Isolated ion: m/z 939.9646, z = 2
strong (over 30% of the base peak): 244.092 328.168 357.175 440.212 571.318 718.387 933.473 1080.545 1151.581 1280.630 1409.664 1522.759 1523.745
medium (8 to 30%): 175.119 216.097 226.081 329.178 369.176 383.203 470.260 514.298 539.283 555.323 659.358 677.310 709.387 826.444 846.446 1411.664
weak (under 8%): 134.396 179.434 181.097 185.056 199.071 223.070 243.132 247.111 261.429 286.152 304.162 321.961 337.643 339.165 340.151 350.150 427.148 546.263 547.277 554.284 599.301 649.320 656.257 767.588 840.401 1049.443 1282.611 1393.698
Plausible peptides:
* NELLEEAFSQFGPIER: near certain
PTMs: none | Monoisotopic mass: 1877.9159 Da | Backbone bonds with an ion: 13 of 15 | Protein: Splicing factor, proline- and glutamine-rich (SFPQ, P23246) | Residues: 384-399 | Protein's organism: Homo sapiens | Precursor neutral mass: 1877.915 Da | Residues the ladder does not order: N1-E2, P13-I14
Peak assignments: y1+ (175.12), y2+ (304.16), y4+ (514.30), y5+ (571.32), y6+ (718.39), y7+ (846.45), y8+ (933.47), y9+ (1080.55), y10+ (1151.58), y11+ (1280.63), y12+ (1409.66), y13+ (1522.76), b2+ (244.09), b3+ (357.18), b4+ (470.26), b5+ (599.30), y2-H2O+ (286.15), b2-H2O+ (226.08), b3-H2O+ (339.17), b3-NH3+ (340.15), a2+ (216.10), a3+ (329.18), internal-EL (243.13)

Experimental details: Sample source (organism): Homo sapiens. The sample: strain: K562; treatment: none (nuclear proteome); extract: nuclear extract, FASP digest; method: label-free, UPS2 spike-in. Method used for fragmentation: HCD.